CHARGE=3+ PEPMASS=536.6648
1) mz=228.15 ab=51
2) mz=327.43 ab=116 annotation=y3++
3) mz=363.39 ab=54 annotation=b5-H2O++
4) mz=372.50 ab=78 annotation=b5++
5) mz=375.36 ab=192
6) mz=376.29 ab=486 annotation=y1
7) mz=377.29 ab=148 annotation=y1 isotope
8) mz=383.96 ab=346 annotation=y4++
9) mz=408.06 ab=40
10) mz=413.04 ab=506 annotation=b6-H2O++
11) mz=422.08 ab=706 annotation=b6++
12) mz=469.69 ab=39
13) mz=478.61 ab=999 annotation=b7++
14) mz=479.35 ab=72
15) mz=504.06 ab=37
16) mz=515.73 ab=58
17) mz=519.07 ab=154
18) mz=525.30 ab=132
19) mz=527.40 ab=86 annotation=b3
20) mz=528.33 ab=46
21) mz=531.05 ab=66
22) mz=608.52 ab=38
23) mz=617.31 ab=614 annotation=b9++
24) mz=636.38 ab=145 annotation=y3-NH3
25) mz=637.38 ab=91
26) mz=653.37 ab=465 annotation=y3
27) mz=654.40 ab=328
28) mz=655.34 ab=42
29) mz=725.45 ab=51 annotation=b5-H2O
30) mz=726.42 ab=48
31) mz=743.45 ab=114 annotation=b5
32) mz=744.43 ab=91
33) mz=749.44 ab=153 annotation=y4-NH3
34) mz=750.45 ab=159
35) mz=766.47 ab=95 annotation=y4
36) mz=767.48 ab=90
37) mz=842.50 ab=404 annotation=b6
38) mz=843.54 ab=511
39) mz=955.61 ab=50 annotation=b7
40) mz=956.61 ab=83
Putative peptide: [TMT6plex]-AIIDTVINYK[TMT6plex], probability 99%
Elemental formula: C69[13C]8H128N14[15N]2O20 | Theoretical neutral mass: 1606.9700 Da | Precursor mass error: +1.6 ppm | Bond coverage: 5 of 9 | From protein: SWI/SNF-related matrix-associated actin-dependent regulator of chromatin subfamily A member 2 (SMARCA2, P51531) | Location: 1389-1398 | Peptide ends: one end was not made by the enzyme | Order not shown by the fragments: A1-I3, D4-T5, N8-Y9

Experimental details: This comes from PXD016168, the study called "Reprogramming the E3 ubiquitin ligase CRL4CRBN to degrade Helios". Sample organism: Homo sapiens. Protein digestion was performed with trypsin. How were the spectra acquired? On Orbitrap Fusion Lumos, using CID. Fragment tolerance: 0.5 m/z.